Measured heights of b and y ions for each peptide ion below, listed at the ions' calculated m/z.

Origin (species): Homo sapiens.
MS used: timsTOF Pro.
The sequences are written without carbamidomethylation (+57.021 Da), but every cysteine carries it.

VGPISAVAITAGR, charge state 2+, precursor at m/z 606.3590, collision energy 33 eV
254.150 : 20 (b3); 404.225 : 20 (y4); 517.309 : 42 (y5)
525.303 : 7 (b6); 588.346 : 35 (y6); 624.372 : 27 (b7)
687.415 : 48 (y7); 758.452 : 71 (y8); 808.493 : 23 (b9)
845.484 : 100 (y9); 958.568 : 16 (y10); 1112.642 : 26 (y12)

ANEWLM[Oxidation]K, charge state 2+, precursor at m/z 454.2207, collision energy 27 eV
407.232 : 93 (y3); 593.312 : 43 (y4); 614.293 : 62 (b5)
722.354 : 70 (y5); 836.397 : 100 (y6)

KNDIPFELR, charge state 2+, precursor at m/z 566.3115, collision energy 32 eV
288.203 : 41 (y2); 358.172 : 27 (b3); 471.256 : 19 (b4)
564.314 : 28 (y4); 661.367 : 100 (y5); 774.451 : 27 (y6)
844.420 : 31 (b7); 889.478 : 23 (y7); 1003.521 : 10 (y8)

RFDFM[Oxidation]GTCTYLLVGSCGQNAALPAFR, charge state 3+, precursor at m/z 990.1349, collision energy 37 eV
393.224 : 90 (y3); 490.277 : 88 (y4); 603.361 : 71 (y5)
674.398 : 98 (y6); 674.825 : 90 (y13++); 704.805 : 83 (b11++)
724.359 : 79 (y14++); 745.436 : 100 (y7); 761.347 : 60 (b12++)
810.881 : 32 (b13++); 859.478 : 32 (y8); 882.908 : 83 (b15++)
987.537 : 41 (y9); 1044.558 : 36 (y10); 1132.455 : 29 (b9)
1148.003 : 38 (b20++); 1183.522 : 58 (b21++); 1204.589 : 20 (y11)
1240.064 : 62 (b22++); 1348.643 : 57 (y13); 1408.602 : 58 (b11)

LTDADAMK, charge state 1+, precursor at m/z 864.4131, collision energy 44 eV
278.153 : 64 (y2); 349.190 : 75 (y3); 401.203 : 57 (b4)
464.217 : 52 (y4); 516.230 : 81 (b5); 535.254 : 81 (y5)
587.267 : 100 (b6); 718.308 : 96 (b7); 751.329 : 62 (y7)

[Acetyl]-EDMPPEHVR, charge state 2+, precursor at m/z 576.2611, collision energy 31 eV
411.246 : 22 (y3); 418.128 : 12 (b3); 540.289 : 11 (y4)
637.342 : 38 (y5); 734.394 : 100 (y6)